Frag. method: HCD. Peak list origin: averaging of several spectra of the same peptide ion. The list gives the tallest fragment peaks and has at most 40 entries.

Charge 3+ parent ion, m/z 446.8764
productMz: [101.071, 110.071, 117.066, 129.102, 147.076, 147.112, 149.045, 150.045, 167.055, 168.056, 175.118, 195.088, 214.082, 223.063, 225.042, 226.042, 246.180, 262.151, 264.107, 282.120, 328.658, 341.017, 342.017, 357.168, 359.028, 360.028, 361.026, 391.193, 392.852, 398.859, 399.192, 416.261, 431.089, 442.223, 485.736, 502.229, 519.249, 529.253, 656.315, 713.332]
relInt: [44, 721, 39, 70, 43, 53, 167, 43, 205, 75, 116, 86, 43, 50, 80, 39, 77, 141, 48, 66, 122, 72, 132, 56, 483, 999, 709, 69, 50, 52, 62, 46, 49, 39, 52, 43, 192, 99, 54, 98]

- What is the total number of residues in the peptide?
  Its length is 13 residues.

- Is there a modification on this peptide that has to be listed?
  No modification to report.

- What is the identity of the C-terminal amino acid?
  R, arginine.

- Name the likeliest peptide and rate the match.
  SGHSSGLGHQESR (0.99)

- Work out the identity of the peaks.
  110.07 immonium H | 519.25 y4 | 262.15 y2 | 328.66 y5^2 | 175.12 y1 | 529.25 y10^2 | 713.33 y6 | 391.19 y3 | 282.12 b3 | 399.19 y11^3 isotope | 357.17 y6^2 | 656.32 y5 | 485.74 y9^2 | 398.86 y11^3 | 264.11 b3-H2O | 101.07 immonium Q | 502.23 y4-NH3 | 117.07 a2 | 442.22 y8^2